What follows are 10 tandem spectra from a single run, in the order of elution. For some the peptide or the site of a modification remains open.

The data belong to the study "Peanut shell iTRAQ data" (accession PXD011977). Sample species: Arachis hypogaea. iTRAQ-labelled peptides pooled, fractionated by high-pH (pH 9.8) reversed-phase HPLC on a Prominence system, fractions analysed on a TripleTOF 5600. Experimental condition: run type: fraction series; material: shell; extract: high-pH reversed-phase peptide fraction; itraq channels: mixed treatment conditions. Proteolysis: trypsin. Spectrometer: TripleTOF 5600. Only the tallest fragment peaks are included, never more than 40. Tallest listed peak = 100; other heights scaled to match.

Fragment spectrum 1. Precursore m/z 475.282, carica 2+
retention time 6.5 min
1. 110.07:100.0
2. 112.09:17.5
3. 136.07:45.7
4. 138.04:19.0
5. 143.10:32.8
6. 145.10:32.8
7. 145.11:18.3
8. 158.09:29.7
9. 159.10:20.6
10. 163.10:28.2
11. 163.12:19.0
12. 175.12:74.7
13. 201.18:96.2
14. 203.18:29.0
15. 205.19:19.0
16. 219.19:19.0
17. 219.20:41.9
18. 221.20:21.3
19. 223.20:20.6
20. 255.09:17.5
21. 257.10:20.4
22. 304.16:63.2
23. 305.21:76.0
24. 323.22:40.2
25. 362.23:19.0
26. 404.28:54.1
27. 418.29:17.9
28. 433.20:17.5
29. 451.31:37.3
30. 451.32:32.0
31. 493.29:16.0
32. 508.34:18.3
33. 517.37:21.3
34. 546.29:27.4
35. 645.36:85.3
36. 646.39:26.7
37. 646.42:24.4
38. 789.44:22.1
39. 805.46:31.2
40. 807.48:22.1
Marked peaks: none
Matches: no confident match

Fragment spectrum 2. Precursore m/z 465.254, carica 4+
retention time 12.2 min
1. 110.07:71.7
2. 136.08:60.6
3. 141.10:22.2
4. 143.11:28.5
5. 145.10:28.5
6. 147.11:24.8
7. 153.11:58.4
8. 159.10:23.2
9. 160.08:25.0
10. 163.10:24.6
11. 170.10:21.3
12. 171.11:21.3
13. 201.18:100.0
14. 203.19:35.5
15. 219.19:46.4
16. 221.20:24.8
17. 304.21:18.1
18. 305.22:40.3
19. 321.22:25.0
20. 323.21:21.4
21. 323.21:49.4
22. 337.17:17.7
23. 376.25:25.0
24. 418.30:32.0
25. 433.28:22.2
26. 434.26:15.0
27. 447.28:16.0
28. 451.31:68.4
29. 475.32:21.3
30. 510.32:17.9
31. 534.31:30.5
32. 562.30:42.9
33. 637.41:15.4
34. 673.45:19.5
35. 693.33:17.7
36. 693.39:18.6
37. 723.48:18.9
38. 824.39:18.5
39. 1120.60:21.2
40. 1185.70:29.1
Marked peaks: 451.31 y1 +K(+304.21) | 637.41 y3 +SV | 433.28 b1 +(+304.21)-Q | 562.30 b2 +E | 693.33 b3 +M | 824.39 b4 +M | 534.31 a2
Matches:
1. (+304.21)-QEMMQPTASVK(+304.21) - 0.85
2. something else - 0.15

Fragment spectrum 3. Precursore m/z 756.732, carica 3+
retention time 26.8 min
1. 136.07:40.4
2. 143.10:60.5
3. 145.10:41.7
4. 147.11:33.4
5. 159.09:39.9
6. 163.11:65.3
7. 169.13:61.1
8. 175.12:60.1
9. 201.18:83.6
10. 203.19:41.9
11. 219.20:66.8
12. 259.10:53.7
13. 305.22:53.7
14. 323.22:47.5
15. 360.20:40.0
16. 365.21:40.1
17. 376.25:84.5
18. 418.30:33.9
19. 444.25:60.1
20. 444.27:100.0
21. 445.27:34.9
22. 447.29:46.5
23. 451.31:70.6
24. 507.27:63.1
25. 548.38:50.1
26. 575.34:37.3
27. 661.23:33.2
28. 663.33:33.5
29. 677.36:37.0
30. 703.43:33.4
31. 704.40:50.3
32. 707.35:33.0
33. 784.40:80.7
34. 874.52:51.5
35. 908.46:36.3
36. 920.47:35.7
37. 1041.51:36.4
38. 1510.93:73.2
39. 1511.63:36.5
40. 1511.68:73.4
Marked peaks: 451.31 y1 +K(+304.21) | 548.38 y2 +P | 305.22 intact tag
Matches:
1. (+304.21)-DRVC(+57.02)ASSLEHC(+57.02)TPK(+304.21) - 0.60
2. (+304.21)-SMDTGFPLTERDRLGLR - 0.10
3. something else - 0.30

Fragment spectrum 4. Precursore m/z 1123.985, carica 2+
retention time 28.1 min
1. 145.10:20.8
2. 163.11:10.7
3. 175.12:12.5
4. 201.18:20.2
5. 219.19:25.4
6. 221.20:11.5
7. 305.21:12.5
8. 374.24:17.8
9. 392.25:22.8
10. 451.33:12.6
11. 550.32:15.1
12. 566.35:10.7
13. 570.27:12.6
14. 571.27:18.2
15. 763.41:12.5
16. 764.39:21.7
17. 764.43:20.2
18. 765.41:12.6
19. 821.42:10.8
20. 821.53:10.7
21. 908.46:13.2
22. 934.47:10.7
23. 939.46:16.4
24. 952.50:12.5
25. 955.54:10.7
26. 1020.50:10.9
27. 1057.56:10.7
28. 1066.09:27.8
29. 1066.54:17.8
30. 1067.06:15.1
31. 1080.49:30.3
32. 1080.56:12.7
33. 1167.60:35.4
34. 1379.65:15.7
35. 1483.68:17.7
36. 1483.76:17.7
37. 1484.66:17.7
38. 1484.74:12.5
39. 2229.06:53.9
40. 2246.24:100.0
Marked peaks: none
Matches: no peptide assigned

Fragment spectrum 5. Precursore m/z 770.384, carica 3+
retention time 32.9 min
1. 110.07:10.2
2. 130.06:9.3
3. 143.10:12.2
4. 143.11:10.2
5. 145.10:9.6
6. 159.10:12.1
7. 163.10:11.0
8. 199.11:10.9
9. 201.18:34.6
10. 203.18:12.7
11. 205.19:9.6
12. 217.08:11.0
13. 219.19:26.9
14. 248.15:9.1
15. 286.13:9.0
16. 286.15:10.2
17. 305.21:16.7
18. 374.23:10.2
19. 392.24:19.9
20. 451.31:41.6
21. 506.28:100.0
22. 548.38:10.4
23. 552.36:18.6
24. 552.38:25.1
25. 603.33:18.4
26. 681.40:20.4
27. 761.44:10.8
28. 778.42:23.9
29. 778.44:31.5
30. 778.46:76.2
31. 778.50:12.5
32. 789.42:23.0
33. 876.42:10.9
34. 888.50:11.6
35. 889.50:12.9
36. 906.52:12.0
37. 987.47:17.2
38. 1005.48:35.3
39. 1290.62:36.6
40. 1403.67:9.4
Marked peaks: none
Matches: unassigned

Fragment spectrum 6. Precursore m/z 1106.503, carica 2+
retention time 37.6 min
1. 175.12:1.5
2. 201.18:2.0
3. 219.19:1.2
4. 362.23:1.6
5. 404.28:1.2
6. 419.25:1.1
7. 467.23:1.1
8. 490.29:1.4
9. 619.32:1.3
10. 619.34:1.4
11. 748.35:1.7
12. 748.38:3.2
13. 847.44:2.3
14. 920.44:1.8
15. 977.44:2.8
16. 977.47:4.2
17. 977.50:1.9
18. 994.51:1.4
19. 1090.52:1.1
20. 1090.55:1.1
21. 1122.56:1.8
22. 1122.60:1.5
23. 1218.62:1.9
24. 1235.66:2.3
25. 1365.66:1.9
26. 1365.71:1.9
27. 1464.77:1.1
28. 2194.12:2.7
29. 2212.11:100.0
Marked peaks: none
Matches: no peptide assigned

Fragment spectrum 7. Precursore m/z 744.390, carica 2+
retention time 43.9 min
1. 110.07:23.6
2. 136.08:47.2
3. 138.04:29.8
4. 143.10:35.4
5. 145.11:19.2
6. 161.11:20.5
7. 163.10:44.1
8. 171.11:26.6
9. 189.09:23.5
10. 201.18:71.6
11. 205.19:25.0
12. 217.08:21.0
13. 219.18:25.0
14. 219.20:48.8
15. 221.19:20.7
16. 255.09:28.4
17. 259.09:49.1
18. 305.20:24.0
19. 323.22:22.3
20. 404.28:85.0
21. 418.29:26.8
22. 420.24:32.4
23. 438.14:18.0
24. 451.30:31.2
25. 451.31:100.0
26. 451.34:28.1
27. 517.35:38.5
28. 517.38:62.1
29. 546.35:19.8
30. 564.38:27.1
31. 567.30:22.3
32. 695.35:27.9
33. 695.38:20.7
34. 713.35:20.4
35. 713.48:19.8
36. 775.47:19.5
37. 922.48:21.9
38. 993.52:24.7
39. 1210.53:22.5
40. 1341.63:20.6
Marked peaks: none
Matches: none found

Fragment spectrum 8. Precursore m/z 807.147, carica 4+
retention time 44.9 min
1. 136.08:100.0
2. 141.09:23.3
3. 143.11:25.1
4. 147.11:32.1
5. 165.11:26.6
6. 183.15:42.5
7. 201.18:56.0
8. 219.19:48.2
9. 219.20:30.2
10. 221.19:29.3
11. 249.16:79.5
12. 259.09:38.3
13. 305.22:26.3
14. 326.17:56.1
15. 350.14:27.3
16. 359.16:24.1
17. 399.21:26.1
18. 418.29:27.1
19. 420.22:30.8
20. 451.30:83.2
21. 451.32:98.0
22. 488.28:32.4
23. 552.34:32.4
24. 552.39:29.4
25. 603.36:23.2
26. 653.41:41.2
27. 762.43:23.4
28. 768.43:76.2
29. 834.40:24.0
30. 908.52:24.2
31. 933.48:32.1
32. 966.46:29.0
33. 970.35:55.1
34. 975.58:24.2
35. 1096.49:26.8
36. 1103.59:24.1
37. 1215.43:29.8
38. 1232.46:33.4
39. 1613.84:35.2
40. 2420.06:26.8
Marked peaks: none
Matches: no peptide assigned

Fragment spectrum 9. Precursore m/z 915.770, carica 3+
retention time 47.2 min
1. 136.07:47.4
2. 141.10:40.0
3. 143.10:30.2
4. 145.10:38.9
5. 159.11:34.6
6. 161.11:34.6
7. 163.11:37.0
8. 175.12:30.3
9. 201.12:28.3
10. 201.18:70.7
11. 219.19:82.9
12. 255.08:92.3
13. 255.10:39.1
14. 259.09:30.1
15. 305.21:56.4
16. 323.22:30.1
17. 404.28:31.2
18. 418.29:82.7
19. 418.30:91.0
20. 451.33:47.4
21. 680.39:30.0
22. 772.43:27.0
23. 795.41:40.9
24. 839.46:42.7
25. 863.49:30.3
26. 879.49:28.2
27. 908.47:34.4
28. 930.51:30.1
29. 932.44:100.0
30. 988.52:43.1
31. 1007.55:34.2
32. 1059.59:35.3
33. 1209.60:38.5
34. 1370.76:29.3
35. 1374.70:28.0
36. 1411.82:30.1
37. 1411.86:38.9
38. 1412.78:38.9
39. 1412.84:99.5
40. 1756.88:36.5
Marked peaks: none
Matches: unassigned

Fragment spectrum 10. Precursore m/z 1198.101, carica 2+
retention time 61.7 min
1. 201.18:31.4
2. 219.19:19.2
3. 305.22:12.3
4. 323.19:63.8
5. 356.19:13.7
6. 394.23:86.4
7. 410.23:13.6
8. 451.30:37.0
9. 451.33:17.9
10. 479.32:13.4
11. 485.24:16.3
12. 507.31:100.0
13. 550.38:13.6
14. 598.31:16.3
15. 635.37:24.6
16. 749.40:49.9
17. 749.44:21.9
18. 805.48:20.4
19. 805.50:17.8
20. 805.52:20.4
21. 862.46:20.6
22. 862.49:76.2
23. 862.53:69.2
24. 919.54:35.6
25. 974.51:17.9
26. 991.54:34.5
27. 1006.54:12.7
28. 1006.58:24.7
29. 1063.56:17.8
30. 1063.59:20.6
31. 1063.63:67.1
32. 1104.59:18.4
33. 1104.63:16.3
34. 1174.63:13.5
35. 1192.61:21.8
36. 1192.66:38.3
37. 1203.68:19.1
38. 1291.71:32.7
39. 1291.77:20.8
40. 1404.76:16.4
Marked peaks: none
Matches: unknown